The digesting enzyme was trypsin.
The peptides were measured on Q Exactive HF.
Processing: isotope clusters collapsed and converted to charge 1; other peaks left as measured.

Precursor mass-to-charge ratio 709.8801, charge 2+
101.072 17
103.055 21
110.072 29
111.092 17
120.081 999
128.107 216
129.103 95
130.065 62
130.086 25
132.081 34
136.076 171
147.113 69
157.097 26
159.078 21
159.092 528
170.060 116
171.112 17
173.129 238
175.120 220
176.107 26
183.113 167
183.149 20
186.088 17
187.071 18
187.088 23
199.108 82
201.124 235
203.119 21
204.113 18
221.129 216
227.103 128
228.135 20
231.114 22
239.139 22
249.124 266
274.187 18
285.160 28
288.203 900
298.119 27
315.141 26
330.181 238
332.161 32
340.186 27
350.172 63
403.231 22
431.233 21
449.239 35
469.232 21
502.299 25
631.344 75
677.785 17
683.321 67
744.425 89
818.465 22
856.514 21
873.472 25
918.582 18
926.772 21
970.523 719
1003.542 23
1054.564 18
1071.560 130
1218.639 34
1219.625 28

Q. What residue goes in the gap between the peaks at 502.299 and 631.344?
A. A gap of 129.045 fits glutamate (E), residue mass 129.043.

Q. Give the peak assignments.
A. 175.120 is y1, 288.203 is y2, 403.231 is y3, 502.299 is y4, 631.344 is y5, 744.425 is y6, 873.472 is y7, 970.523 is y8, 1071.560 is y9, 1218.639 is y10, 201.124 is b2, 449.239 is b4, 183.113 is b2-H2O, 330.181 is b3-H2O, 431.233 is b4-H2O, 173.129 is a2, 171.112 is int. TP-CO, 199.108 is int. TP, 221.129 is int. TF-CO, 227.103 is int. PE, 231.114 is int. TF-H2O, 249.124 is int. TF, 332.161 is int. TFT-H2O, 340.186 is int. PEI, 350.172 is int. TFT, 469.232 is int. PEIE, 683.321 is int. PEIEVD, 120.081 is Imm-F

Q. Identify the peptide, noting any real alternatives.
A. VTFTPEIEVDIR
Probability: 0.99